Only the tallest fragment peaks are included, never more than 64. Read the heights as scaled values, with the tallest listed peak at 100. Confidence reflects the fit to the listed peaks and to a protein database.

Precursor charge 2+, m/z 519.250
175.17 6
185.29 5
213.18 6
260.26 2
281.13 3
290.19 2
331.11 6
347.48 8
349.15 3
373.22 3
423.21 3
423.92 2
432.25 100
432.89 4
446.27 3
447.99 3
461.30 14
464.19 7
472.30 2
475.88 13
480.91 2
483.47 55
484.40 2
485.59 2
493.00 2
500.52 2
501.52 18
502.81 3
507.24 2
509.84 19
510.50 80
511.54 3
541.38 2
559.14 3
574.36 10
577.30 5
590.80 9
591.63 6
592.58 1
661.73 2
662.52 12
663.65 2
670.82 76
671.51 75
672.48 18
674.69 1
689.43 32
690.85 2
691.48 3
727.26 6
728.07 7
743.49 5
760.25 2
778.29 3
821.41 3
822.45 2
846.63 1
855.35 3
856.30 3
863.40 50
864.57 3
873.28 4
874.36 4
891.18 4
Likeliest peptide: SSC[+71.0371]DINSIK
Estimated confidence: 0.90
Formula: C41H72N12O17S | Calculated monoisotopic mass: 1036.4859 Da | Bonds covered: 6 of 8 | Residues the ladder does not order: N6-S7, I8-K9
Peak labels:
- b2, 175.17
- y2, 260.26
- b3-H2O, 331.11
- b3, 349.15
- y7++, 432.25
- b4-H2O, 446.27
- y4, 461.30
- b4, 464.19
- y8++, 475.88
- prec-H2O++, 510.50
- y5, 574.36
- b5, 577.30
- y6, 689.43
- b7, 778.29
- y7, 863.40
- y7 M+1, 864.57

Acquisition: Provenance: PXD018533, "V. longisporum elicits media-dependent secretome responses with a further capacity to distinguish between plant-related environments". Sample origin: Verticillium longisporum. Sample conditions: strain: Vl43; material: culture supernatant (exoproteome); medium: simulated xylem medium; time: 4 days in test medium after 4 days pre-culture. The proteins were cleaved with trypsin. Instrument: LTQ Orbitrap Velos; fragmentation: CID. Fragment tolerance: 0.5 m/z.